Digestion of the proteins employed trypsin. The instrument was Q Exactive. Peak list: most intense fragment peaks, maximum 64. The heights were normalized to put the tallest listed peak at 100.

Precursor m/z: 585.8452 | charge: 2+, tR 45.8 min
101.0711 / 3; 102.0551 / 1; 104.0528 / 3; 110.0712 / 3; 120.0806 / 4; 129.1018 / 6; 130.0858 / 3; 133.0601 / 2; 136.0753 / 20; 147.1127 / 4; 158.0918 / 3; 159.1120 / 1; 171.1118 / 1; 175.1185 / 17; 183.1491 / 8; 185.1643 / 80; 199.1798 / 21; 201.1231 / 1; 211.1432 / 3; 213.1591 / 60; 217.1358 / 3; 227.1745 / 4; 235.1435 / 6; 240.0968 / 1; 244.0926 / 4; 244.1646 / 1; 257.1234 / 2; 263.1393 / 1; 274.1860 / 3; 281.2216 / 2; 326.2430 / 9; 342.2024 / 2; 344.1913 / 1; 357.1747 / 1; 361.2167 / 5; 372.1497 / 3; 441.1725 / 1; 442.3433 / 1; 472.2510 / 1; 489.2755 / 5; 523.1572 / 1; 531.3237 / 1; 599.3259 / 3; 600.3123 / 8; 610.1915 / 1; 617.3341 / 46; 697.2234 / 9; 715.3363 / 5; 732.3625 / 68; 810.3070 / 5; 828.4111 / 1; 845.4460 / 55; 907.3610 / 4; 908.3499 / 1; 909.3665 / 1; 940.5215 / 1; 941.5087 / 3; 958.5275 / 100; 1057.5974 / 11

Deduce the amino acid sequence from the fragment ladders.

Taking the precursor at m/z 585.8452 with its charge of 2+, we get a neutral mass of 1169.676 Da.

y fragments, read from the C-terminus, starting with one water and one proton (19.018):
y1 175.1185: +156.1007 = R
y2 274.1860: +99.0675 = V
y3 361.2167: +87.0307 = S
y4 489.2755: +128.0588 = Q
y5 617.3341: +128.0586 = Q
y6 732.3625: +115.0284 = D
y7 845.4460: +113.0835 = L/I
y8 958.5275: +113.0815 = L/I
y9 1057.5974: +99.0699 = V
From the last y ion up to MH+: 113.09 = L/I

Beginning at a proton (1.007), read the b ions from the N-terminus:
b2 213.1591: +212.1518 = a gap that may be L/I + V (this step gives no order)
b3 326.2430: +113.0839 = L/I

The peptide that matches is IVLIDQQSVR, with a calculated mass of 1169.677 Da. Caveat: nothing in these steps tells L from I.

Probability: 99%
Assigned peaks:
mz,ion
101.0711,immonium Q
158.0918,y_1-NH3+
175.1185,y_1+
185.1643,a_2+
199.1798,int. LI-CO
213.1591,b_2+
227.1745,int. LI
244.0926,int. DQ
257.1234,int. QQ
274.1860,y_2+
326.2430,b_3+
342.2024,int. LID
344.1913,y_3-NH3+
357.1747,int. IDQ
361.2167,y_3+
372.1497,int. DQQ
472.2510,y_4-NH3+
489.2755,y_4+
599.3259,y_5-H2O+
600.3123,y_5-NH3+
617.3341,y_5+
715.3363,y_6-NH3+
732.3625,y_6+
828.4111,y_7-NH3+
845.4460,y_7+
940.5215,y_8-H2O+
941.5087,y_8-NH3+
958.5275,y_8+
1057.5974,y_9+